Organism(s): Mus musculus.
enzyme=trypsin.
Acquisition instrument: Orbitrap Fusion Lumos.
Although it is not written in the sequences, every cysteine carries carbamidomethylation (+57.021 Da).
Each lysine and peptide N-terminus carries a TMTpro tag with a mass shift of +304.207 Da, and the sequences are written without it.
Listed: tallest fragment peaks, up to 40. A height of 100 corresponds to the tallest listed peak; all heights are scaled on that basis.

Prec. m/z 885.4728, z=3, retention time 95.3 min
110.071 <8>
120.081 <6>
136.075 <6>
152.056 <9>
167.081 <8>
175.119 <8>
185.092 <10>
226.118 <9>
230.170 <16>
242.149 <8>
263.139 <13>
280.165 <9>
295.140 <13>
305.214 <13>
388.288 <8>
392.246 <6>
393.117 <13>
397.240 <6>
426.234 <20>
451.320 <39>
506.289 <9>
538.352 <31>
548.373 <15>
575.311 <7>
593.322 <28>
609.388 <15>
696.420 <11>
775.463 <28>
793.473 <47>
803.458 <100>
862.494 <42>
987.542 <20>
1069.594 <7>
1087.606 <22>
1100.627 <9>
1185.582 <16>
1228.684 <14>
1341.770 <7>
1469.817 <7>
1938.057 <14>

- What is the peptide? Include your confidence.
  SNSPLPSIQLQPQS[+79.9663]PSASK
Confidence: confident, 99%

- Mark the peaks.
  y1 451.320 | y2 538.352 | y3 609.388 | y4 696.420 | y5 793.473 | y5^2+ 397.240 | y8 1185.582 | b1 392.246 | b2 506.289 | b3 593.322 | b5 803.458 | b7 987.542 | b8 1100.627 | b9 1228.684 | b10 1341.770 | b11 1469.817 | y5-H2O 775.463 | y6-H3PO4 862.494 | y8-H3PO4 1087.606 | b3-H2O 575.311 | int. SP-H2O 167.081 | int. SP 185.092 | int. QP 226.118 | int. IQ 242.149 | int. PQS[+79.9663] 393.117 | int. PSIQ 426.234 | tag ion 305.214

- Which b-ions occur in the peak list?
  b1, b2, b3, b5, b7, b8, b9, b10 and b11.

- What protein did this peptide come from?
  Protocadherin 1 (Pcdh1, F7BJK1), residues 810 to 828.

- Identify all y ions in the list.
  y1, y2, y3, y4, y5 and y8.

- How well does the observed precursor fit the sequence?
  m/z (calc) = 885.4731; error = -0.3 ppm.